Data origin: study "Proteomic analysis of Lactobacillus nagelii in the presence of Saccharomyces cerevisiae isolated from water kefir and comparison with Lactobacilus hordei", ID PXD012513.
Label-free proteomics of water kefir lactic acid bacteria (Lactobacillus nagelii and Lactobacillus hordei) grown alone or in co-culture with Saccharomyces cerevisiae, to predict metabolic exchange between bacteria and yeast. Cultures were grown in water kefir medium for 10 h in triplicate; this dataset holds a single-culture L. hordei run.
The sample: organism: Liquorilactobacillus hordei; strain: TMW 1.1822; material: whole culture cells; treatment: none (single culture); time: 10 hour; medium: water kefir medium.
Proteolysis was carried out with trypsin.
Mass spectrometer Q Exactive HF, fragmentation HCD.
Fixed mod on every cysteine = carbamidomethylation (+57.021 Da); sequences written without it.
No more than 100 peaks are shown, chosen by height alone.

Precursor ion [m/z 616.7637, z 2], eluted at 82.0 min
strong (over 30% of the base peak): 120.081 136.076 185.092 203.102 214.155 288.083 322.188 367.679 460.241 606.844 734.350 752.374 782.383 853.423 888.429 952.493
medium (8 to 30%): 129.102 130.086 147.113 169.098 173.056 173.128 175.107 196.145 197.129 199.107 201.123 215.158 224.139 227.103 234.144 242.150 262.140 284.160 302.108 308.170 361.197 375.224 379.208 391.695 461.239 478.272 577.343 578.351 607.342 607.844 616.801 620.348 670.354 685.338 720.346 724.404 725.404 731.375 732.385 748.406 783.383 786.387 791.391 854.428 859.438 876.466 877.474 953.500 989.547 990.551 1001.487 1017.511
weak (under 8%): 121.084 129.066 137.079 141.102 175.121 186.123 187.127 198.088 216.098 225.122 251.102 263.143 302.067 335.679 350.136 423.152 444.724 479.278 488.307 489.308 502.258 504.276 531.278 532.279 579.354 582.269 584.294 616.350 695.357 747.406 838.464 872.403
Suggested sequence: DGDYPTFDFR (near certain, 99%)
Molecular formula: C56H73N13O19
Theoretical neutral mass: 1231.5146 Da
Mass error: -1.4 ppm
Explained intensity: 24%
Bonds covered: 6 of 9
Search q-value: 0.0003
Neutral mass: 1231.513 Da
Residues the ladder does not order: D1-G2, T6-D8
Ions assigned: 175.121 y1 | 322.188 y2 | 685.338 y5 | 782.383 y6 | 391.695 y6 2+ | 173.056 b2 | 288.083 b3 | 120.081 immonium F | 136.076 immonium Y | 121.084 immonium F isotope | 137.079 immonium Y isotope | 783.383 y6 isotope